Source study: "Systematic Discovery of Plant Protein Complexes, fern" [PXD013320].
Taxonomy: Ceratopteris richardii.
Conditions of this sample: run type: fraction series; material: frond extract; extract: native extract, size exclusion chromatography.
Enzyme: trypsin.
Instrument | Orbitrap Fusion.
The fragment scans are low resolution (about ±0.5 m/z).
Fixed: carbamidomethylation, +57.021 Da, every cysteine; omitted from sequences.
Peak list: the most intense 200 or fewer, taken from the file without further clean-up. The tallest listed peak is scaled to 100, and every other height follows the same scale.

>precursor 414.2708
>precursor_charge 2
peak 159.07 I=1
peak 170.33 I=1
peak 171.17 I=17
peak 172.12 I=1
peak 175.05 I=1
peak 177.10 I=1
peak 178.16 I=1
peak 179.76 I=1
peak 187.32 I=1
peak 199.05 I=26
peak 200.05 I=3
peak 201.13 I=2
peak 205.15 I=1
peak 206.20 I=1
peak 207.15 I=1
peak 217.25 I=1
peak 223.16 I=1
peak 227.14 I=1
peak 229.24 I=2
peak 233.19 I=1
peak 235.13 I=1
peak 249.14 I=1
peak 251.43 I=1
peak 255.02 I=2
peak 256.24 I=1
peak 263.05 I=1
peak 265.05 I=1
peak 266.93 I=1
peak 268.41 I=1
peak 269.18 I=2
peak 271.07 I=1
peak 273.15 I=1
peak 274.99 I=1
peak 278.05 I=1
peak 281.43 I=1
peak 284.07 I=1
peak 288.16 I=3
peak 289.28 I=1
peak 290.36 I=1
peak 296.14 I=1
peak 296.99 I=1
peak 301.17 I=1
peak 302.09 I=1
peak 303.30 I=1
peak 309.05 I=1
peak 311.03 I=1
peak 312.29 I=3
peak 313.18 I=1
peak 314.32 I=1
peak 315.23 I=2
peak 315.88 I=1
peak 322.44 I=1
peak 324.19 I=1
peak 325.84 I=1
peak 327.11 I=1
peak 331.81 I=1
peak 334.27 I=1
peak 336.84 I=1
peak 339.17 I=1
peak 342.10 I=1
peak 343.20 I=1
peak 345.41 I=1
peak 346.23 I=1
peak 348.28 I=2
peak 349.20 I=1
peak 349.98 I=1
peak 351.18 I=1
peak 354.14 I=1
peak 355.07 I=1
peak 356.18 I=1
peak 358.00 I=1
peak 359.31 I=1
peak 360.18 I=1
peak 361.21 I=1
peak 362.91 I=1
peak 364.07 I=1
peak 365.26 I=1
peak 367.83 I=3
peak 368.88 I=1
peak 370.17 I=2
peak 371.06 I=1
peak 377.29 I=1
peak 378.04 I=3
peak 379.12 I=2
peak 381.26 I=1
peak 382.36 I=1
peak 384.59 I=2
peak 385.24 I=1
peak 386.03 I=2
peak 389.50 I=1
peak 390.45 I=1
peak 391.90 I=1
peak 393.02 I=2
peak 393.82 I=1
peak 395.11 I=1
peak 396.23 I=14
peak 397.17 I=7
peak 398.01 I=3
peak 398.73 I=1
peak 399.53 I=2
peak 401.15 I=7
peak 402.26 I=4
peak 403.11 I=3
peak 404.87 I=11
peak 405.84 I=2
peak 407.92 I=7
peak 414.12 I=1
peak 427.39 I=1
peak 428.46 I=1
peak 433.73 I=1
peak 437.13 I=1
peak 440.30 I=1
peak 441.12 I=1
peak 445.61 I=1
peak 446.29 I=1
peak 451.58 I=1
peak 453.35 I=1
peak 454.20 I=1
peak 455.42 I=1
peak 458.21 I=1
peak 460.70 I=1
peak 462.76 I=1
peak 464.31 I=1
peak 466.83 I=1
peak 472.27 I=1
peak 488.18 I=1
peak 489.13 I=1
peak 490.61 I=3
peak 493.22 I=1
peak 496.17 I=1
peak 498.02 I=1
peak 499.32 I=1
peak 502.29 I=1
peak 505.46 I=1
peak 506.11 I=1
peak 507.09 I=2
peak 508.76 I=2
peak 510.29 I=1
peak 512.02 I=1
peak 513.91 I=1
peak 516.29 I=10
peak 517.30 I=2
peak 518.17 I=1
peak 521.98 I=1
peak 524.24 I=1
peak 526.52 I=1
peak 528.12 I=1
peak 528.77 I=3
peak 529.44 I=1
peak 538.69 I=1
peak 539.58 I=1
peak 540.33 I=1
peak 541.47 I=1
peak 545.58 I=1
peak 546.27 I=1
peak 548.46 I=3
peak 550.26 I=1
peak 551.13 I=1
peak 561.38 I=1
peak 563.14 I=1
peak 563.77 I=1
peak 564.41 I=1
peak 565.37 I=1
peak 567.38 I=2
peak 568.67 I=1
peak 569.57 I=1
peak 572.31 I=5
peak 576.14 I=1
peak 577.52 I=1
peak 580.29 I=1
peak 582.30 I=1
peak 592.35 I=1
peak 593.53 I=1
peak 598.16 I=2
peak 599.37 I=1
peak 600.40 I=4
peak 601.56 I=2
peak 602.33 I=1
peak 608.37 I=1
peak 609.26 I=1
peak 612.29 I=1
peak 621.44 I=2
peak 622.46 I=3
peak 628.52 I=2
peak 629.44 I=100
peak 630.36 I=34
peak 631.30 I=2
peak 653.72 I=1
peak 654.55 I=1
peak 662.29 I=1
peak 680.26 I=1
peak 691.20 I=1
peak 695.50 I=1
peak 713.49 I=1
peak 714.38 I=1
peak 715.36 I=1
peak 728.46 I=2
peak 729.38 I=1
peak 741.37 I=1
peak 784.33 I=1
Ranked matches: {"VVILDLR": "40%", "VVLDLLR": "30%"}
Different peptides fit this precursor.
Neutral mass: 826.527 Da
Matched peaks (best match):
mz,ion
171.17,a2
199.05,b2
288.16,y2
312.29,b3
315.23,y5^2+
404.87,p-H2O^2+
516.29,y4
517.30,y4 M+1
629.44,y5
630.36,y5 M+1
728.46,y6
729.38,y6 M+1